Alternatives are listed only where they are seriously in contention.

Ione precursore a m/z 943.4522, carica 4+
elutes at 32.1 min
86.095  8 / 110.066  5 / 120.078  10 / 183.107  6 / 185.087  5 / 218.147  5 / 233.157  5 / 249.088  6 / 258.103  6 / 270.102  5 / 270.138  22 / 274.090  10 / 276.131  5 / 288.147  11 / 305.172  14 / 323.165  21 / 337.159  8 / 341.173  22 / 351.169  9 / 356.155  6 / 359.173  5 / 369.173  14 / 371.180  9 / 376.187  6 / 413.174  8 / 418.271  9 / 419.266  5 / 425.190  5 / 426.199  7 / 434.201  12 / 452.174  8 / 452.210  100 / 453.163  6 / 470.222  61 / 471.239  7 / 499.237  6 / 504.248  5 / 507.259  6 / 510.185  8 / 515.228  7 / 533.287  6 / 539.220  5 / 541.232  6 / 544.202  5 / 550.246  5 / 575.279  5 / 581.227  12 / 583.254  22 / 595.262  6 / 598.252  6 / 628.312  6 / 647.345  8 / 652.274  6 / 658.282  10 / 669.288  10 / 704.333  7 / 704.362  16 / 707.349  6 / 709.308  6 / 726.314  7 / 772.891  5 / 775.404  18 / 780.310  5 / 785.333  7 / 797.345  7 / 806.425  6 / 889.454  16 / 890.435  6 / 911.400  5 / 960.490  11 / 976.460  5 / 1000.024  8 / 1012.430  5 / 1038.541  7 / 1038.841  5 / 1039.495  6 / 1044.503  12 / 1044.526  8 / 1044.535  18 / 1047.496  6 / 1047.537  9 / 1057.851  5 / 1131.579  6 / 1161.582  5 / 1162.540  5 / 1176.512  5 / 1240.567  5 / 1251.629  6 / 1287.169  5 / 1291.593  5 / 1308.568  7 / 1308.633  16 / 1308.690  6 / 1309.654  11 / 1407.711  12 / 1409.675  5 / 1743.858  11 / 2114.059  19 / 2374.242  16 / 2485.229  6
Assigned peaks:
  218.147 y2
  418.271 y4
  533.287 y5
  647.345 y6
  704.362 y7
  775.404 y8
  889.454 y9
  960.490 y10
  1047.496 y11
  1161.582 y12
  1308.633 y13
  1407.711 y14
  704.333 y14²⁺
  772.891 y15²⁺
  1743.858 y17
  1000.024 y20²⁺
  2114.059 y21
  2374.242 y23
  1251.629 y25²⁺
  1287.169 y26²⁺
  369.173 b4
  470.222 b5
  658.282 b7
  1291.593 y13-NH3
  2485.229 y25-NH3
  351.169 b4-H2O
  452.210 b5-H2O
  583.254 b6-H2O
  1308.568 b16-H2O
  86.095 Imm-L/I
  120.078 Imm-F
Candidates, best first: {"[-17.0265]-QASVTMGPSGNGGAAGAFLDAALAQHVFNSANAGNDLSAK": "good"}
Formula: C160H248N48O56S | Calculated mass: 3769.7754 Da | Precursor mass error: +1.1 ppm | Share of listed intensity explained: 47% | Source protein: Hop family adhesin AlpB (alpB, A0A7K1P1C6)

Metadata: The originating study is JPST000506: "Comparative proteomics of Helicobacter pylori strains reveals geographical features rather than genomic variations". The sample: organism: Helicobacter pylori. Cleaved with trypsin.